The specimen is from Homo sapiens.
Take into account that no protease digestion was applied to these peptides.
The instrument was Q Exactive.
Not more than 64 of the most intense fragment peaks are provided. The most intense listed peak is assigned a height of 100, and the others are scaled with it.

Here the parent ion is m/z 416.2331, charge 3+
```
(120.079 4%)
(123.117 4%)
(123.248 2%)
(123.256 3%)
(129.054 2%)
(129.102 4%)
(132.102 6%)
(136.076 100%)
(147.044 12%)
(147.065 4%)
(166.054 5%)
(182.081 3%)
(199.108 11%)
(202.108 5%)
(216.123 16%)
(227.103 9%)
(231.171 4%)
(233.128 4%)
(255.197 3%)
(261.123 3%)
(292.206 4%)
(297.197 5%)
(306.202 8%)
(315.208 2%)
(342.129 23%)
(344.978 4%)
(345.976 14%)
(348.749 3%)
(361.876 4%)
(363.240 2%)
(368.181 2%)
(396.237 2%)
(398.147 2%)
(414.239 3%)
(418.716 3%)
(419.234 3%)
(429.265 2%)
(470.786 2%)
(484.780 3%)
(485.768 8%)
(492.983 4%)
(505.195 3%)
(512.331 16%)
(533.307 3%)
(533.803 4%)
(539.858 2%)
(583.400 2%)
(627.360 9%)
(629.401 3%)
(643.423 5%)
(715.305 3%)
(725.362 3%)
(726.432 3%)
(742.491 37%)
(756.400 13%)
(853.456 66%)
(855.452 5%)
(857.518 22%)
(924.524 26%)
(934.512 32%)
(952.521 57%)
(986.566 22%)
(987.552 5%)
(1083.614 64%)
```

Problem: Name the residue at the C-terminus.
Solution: L/I (leucine or isoleucine).

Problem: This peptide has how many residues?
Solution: It contains 10 residues.

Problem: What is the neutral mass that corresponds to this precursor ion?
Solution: Multiplying (m/z − 1.00728) by 3 gives a neutral mass of 1245.677 Da.

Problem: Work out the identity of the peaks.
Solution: 132.102: y1 +L, 231.171: y2 +V, 643.423: y5 +RQK, 742.491: y6 +V, 857.518: y7 +D, 429.265: y7^2, 986.566: y8 +E, 1083.614: y9 +P, 361.876: y9^3, 261.123: b2 +YP, 505.195: b4 +ED, 363.240: y6-17^2, 484.780: y8-18^2, 533.307: y9-18^2, 533.803: y9-17^2, 233.128: a2, 342.129: PED internal, 512.331: VRQK internal, 725.362: PEDVRQ internal, 136.076: Y immonium

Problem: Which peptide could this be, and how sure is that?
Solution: YPEDVRQKVL
Posterior probability: 99%